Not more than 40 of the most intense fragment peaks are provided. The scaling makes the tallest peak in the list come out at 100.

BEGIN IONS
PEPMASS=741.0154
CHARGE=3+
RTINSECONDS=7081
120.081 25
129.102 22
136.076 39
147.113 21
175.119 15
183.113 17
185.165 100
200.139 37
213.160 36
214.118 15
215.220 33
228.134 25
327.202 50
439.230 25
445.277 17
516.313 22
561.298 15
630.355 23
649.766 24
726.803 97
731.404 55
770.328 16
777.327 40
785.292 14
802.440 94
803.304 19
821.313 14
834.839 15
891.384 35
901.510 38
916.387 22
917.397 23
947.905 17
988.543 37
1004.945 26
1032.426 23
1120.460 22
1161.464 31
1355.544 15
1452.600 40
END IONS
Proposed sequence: IVNLLDTPGHEDFSEDTYR
Match confidence: 0.98
Modified residues: none
Formula: C97H145N25O35
Calculated monoisotopic mass: 2220.0335 Da
Mass error: -4.1 ppm
Cleavages seen: 14 of 18
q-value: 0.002
Measured neutral mass: 2220.024 Da
Termini: one end was not made by the enzyme
Matched peaks: 120.08 [F immonium]; 136.08 [Y immonium]; 175.12 [y1]; 185.17 [a2]; 200.14 [internal NL-CO]; 213.16 [b2]; 214.12 [internal VN]; 228.13 [internal NL]; 327.20 [b3]; 439.23 [y3]; 649.77 [y10 2+]; 726.80 [y12 2+]; 770.33 [y6]; 777.33 [y13 2+]; 834.84 [y14 2+]; 891.38 [y15 2+]; 917.40 [y7]; 1004.95 [y17 2+]; 1032.43 [y8]; 1161.46 [y9]; 1355.54 [y11]; 1452.60 [y12]

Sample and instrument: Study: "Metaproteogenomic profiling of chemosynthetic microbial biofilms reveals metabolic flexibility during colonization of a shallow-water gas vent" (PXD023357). Sample details: organism: microbial mat metagenome (Epsilon- and Gammaproteobacteria); material: filamentous microbial biofilm; setting: shallow-water marine gas vent, about 3 m depth; extract: total protein, Laemmli buffer and urea, in-gel trypsin digest; method: label-free nanoLC-MS/MS, C18, Q Exactive HF, data-dependent acquisition. The protease used was trypsin.